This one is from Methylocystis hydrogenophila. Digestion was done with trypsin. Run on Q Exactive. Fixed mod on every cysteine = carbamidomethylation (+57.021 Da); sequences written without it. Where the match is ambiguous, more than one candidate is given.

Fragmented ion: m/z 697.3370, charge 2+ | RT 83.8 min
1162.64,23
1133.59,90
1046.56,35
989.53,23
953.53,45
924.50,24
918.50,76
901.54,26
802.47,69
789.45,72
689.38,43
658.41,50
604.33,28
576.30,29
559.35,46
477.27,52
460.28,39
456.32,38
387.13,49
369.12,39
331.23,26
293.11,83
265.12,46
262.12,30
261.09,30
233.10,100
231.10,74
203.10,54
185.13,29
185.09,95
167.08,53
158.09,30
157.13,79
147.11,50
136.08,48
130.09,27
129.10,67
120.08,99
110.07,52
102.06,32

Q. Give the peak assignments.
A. 147.11 -> y1 | 331.23 -> y3 | 460.28 -> y4 | 559.35 -> y5 | 658.41 -> y6 | 789.45 -> y7 | 918.50 -> y8 | 989.53 -> y9 | 1046.56 -> y10 | 1133.59 -> y11 | 261.09 -> b2 | 129.10 -> y1-18 | 130.09 -> y1-17 | 387.13 -> b4-18 | 102.06 -> a1 | 233.10 -> a2

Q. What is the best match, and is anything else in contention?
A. EMSGAEMVVEALK
Probability: 99%
Likely co-fragmented peptide: TEFNVILAATGEK (2+, m/z 696.87): 231.10 -> b2 | 576.30 -> y6 | 689.38 -> y7 | 802.47 -> y8 | 901.54 -> y9 | 1162.64 -> y11